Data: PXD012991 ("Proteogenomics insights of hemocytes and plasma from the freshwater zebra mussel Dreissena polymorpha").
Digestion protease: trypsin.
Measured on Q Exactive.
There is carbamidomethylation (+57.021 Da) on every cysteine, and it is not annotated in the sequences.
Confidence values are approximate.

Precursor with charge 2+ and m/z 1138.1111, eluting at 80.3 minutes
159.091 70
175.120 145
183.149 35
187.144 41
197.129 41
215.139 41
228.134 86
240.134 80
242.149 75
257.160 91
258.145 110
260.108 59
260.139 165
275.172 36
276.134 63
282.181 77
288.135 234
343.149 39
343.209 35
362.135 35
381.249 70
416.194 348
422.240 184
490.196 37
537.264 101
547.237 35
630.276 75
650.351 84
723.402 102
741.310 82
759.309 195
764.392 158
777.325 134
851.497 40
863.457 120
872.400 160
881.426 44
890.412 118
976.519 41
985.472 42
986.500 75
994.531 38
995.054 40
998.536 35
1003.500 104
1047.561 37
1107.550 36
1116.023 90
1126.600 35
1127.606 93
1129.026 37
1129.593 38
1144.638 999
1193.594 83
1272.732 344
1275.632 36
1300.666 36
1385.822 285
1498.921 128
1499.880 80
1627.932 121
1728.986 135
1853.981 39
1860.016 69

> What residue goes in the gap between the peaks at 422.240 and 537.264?
The step is 115.024; aspartate (D) has residue mass 115.027 and matches it.

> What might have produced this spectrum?
TWQMTEILKPAIVNLDFQK
Assignment confidence: almost certain

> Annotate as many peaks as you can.
275.172  y2
422.240  y3
537.264  y4
650.351  y5
764.392  y6
863.457  y7
1144.638  y10
1272.732  y11
1385.822  y12
1498.921  y13
1627.932  y14
1728.986  y15
1860.016  y16
288.135  b2
416.194  b3
547.237  b4
777.325  b6
890.412  b7
1003.500  b8
1853.981  b16
257.160  y2-18
258.145  y2-17
1127.606  y10-17
630.276  b5-18
759.309  b6-18
872.400  b7-18
985.472  b8-18
260.139  a2
1129.593  parent-17^2
228.134  int NL
260.108  int QM
276.134  int FQ
282.181  int PAI
381.249  int PAIV
490.196  int QMTE
159.091  immonium W

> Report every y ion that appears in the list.
y2, y3, y4, y5, y6, y7, y10, y11, y12, y13, y14, y15 and y16.

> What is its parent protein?
Acid ceramidase (DPMN_108681, A0A9D4K9A5), residues 183 to 201.

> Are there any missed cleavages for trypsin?
There are none.

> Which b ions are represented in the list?
b2, b3, b4, b6, b7, b8 and b16.